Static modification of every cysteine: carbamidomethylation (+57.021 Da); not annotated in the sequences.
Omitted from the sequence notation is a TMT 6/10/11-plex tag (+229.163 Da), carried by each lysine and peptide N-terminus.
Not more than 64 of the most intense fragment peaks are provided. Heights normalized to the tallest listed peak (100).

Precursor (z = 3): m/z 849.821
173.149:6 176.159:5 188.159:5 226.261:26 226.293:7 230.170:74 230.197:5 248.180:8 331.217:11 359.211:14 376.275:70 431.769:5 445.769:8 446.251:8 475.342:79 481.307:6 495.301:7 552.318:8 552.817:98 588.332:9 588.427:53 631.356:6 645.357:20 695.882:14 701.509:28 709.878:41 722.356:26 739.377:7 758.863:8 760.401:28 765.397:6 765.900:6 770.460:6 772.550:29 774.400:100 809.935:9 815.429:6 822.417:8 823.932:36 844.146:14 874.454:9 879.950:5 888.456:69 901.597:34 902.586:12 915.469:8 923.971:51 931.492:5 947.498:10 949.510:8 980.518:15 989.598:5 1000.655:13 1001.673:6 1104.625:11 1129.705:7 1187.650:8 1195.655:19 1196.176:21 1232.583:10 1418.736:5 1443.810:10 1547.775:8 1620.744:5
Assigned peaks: 376.275 is y1 | 475.342 is y2 | 588.427 is y3 | 701.509 is y4 | 772.550 is y5 | 901.597 is y6 | 1000.655 is y7 | 1129.705 is y8 | 1443.810 is y11 | 359.211 is b1 | 445.769 is b4++ | 989.598 is b5 | 495.301 is b5++ | 1104.625 is b6 | 552.817 is b6++ | 588.332 is b7++ | 645.357 is b8++ | 1418.736 is b9 | 709.878 is b9++ | 1547.775 is b10 | 774.400 is b10++ | 823.932 is b11++ | 888.456 is b12++ | 923.971 is b13++ | 980.518 is b14++ | 765.397 is b10-H2O++ | 815.429 is b11-NH3++ | 879.950 is b12-NH3++ | 915.469 is b13-NH3++ | 331.217 is a1 | 844.146 is precursor-NH3+++ | 230.170 is intact tag | 765.900 is b10-H2O++ 13C
Best candidate: ESSKVDANEEVEALIVK (prob. 99%)
Modified residues: only the fixed ones | Elemental formula: C103[13C]12H194N23[15N]3O37 | Intensity explained: 75% | Taxon: Homo sapiens | Order not shown by the fragments: S2-K4

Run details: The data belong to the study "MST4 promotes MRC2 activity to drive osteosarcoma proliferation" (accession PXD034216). Taxon: Homo sapiens. The sample: strain: SaOS-2; material: osteosarcoma cells; tmt mix: MST4 overexpression and empty vector control, three replicates each. Proteins were subjected to digestion with trypsin. For these measurements the instrument was Orbitrap Fusion and fragmentation was done by HCD.